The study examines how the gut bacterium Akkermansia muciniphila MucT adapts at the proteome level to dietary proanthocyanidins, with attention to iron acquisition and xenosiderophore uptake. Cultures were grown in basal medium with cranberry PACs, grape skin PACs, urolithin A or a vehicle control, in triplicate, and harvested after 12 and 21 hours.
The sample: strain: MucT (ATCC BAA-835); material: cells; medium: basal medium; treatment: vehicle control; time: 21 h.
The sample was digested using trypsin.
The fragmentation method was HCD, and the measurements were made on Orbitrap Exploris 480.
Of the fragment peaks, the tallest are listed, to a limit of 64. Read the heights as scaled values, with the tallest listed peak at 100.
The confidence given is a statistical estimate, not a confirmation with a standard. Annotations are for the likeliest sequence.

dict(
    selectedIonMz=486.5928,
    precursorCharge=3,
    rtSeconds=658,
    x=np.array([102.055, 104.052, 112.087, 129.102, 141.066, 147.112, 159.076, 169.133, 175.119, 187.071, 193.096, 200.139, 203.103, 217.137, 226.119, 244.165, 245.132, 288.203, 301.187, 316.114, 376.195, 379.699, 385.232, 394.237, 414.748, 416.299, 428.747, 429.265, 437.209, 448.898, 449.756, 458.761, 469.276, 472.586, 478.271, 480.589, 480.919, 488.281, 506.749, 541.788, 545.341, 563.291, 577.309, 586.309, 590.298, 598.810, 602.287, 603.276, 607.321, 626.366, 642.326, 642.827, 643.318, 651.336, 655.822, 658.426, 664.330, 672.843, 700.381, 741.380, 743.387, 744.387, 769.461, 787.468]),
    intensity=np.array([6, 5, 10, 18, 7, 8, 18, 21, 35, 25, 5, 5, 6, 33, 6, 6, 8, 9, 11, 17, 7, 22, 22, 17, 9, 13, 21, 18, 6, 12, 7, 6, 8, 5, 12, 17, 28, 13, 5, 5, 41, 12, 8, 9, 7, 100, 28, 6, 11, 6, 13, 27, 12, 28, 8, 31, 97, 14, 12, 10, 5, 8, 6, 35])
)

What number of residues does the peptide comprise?
Number of residues: 12.

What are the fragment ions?
102.055 [immonium E]; 104.052 [immonium M]; 112.087 [immonium R-NH3]; 175.119 [y1]; 217.137 [a2]; 245.132 [b2]; 376.195 [y3]; 379.699 [y6++]; 428.747 [b7++]; 437.209 [y7++]; 448.898 [y11+++]; 480.589 [precursor-H2O+++]; 480.919 [precursor-NH3+++]; 506.749 [y8-NH3++]; 541.788 [b9++]; 563.291 [y9-NH3++]; 598.810 [y10-NH3++]; 602.287 [y5]; 607.321 [y10++]; 642.326 [b11++]; 664.330 [y11-NH3++]; 672.843 [y11++]; 700.381 [b6]

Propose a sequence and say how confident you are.
1. IMALRDRPESNR	99%